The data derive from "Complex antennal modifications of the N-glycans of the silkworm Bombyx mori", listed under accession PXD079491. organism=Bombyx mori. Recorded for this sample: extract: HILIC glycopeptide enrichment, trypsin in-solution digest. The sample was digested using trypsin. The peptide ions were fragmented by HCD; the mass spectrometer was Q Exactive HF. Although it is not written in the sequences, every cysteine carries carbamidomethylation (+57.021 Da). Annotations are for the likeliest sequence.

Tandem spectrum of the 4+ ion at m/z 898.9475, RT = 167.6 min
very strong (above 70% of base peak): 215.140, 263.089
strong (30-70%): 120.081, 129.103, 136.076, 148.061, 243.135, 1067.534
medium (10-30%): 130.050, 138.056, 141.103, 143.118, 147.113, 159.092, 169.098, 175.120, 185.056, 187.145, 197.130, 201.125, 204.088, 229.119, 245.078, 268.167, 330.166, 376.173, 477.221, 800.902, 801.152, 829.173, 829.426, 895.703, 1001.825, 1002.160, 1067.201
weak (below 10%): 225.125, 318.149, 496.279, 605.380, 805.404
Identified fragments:
- 148.061: y1
- 263.089: y2
- 376.173: y3
- 477.221: y4
- 805.404: y8
- 243.135: b2
- 1001.825: b29+++
- 130.050: y1-H2O
- 245.078: y2-H2O
- 225.125: b2-H2O
- 496.279: b5-H2O
- 215.140: a2
- 201.125: int TV
- 229.119: int VE
- 330.166: int TVE
- 1002.160: b29+++ isotope
Candidate: EILGTAQSVGCTVEGRPPHDLIDDINSGALTIDE
Assignment confidence: weak, 60%
Observed mass: 3591.761 Da